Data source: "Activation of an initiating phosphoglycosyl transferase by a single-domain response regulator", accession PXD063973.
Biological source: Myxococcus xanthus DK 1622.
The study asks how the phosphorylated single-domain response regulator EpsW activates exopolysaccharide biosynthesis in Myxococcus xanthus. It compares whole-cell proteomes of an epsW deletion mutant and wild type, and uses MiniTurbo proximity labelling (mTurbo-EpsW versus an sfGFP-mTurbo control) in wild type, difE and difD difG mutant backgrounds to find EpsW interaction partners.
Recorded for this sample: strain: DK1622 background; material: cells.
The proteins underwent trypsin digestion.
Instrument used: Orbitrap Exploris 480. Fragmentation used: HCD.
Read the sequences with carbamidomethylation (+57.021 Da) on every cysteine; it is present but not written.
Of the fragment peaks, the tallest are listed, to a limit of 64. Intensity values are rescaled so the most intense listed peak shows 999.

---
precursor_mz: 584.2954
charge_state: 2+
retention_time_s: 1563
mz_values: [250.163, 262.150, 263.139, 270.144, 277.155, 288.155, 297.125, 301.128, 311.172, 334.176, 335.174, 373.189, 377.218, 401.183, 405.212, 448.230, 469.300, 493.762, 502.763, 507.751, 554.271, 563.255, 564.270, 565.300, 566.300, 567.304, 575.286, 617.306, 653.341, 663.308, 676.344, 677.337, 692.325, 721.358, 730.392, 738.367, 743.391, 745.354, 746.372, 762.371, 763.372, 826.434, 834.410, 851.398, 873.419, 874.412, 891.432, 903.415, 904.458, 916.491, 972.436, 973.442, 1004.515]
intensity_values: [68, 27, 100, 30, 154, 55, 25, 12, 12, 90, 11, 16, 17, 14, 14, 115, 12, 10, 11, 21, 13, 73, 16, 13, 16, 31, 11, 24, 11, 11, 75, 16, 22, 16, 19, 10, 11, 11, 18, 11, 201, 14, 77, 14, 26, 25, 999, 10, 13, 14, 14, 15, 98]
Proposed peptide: YLGASLDWSR, very strong, 99%
Modified residues: none
Molecular formula: C53H78N14O16
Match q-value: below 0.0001
Peaks accounted for: y2 at 262.150; y3 at 448.230; y4 at 563.255; y5 at 676.344; y6 at 763.372; y7 at 834.410; y8 at 891.432; y9 at 1004.515; y9^2+ at 502.763; b2 at 277.155; b3 at 334.176; b4 at 405.212; y6-H2O^2+ at 373.189; y8-H2O at 873.419; y8-NH3 at 874.412; a4 at 377.218; precursor-H2O^2+ at 575.286